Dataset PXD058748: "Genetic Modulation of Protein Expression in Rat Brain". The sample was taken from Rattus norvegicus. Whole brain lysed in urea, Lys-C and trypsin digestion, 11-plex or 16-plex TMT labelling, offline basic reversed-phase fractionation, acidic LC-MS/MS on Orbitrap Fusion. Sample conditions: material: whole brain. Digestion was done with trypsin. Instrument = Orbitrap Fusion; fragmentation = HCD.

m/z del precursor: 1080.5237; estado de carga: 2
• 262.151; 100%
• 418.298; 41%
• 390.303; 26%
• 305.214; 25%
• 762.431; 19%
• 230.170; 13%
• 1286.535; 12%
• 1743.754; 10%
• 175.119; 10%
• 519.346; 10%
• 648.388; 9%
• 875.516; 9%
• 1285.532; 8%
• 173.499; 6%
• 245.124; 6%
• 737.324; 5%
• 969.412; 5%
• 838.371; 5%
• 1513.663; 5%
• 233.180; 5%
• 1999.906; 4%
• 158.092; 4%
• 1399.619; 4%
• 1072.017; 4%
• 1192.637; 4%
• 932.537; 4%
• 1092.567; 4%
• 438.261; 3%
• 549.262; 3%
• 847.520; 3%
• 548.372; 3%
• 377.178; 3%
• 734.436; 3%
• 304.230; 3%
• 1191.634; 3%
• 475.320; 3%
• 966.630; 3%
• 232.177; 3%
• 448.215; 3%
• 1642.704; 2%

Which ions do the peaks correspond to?
175.119 -> y1, 262.151 -> y2, 377.178 -> y3, 448.215 -> y4, 549.262 -> y5, 737.324 -> y7, 838.371 -> y8, 969.412 -> y9, 1285.532 -> y12, 418.298 -> b1, 519.346 -> b2, 648.388 -> b3, 762.431 -> b4, 875.516 -> b5, 932.537 -> b6, 1092.567 -> b7, 1191.634 -> b8, 158.092 -> y1-NH3, 245.124 -> y2-NH3, 390.303 -> a1, 734.436 -> a4, 847.520 -> a5, 1072.017 -> precursor-NH3++, 305.214 -> tag ion, 1192.637 -> b8 M+1, 1286.535 -> y12 M+1

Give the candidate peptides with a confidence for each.
[TMTpro]-ITENIGC[Carbamidomethyl]VMTGMTADSR (almost certain, 99%)

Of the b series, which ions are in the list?
b1, b2, b3, b4, b5, b6, b7 and b8.

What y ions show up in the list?
y1, y2, y3, y4, y5, y7, y8, y9 and y12.

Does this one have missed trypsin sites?
None were missed.